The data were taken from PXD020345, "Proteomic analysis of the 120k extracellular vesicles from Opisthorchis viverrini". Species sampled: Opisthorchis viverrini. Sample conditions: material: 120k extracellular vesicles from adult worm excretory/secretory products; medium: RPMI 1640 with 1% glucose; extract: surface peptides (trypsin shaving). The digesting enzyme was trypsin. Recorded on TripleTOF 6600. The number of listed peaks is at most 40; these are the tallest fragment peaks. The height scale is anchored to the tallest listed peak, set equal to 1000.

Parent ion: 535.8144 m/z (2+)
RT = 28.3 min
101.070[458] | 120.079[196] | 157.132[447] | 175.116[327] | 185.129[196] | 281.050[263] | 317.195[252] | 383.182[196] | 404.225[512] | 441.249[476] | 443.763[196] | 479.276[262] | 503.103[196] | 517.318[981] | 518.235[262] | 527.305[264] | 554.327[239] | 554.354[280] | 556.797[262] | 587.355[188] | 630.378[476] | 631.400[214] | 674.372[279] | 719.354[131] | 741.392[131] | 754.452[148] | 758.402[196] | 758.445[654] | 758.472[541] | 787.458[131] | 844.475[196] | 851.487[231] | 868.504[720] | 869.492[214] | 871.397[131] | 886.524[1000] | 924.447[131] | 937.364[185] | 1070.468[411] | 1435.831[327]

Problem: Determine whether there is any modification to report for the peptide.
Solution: No.

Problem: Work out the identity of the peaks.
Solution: y1 +R at 175.12, y3 +AA at 317.20, y4 +S at 404.23, y5 +L at 517.32, y7 +QL at 758.45, y8 +Q at 886.52, y8++ at 443.76, b2 +AL at 185.13, b4 +QQ at 441.25, b5 +L at 554.33, b7 +LS at 754.45, y8-H2O at 868.50, y8-NH3 at 869.49, a2 at 157.13, precursor-NH3++ at 527.31

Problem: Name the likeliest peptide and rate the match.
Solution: ALQQLLSAAR [99%]

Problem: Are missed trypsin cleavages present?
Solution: Zero.

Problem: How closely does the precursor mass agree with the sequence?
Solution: Using the theoretical m/z of 535.8195, one obtains an error of -9.5 ppm.

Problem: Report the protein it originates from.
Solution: Vinculin (T265_03834, A0A074ZQ27), residues 62 to 71.

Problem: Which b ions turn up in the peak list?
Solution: b2, b4, b5 and b7.